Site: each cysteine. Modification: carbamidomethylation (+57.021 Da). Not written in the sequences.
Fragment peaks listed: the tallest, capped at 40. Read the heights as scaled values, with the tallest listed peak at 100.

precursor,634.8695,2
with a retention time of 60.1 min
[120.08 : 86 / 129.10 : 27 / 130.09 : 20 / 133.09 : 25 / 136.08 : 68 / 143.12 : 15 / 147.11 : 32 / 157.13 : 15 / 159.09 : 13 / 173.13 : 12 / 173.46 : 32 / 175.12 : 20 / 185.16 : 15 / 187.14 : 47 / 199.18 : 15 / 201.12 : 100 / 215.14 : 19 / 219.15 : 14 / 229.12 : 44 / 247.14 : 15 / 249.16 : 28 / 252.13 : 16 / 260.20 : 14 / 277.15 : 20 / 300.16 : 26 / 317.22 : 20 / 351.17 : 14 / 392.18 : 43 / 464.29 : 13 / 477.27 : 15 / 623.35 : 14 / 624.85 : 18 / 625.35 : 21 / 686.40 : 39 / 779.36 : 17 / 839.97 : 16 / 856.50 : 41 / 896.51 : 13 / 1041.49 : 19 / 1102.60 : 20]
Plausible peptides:
1. GEILGLGGLVGAGR	90%
PTMs: none
Matched intensity: 12%
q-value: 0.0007
Neutral mass: 1267.724 Da
Order not fixed by the main ion series: G1-I3, G5-L6, G7-G13
Labelled peaks: 175.12 -> y1, 686.40 -> y8, 856.50 -> y10, 300.16 -> b3

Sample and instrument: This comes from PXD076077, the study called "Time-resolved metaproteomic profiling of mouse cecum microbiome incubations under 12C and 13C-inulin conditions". Digestion was done with trypsin. Spectra from Orbitrap Fusion, fragmentation method HCD.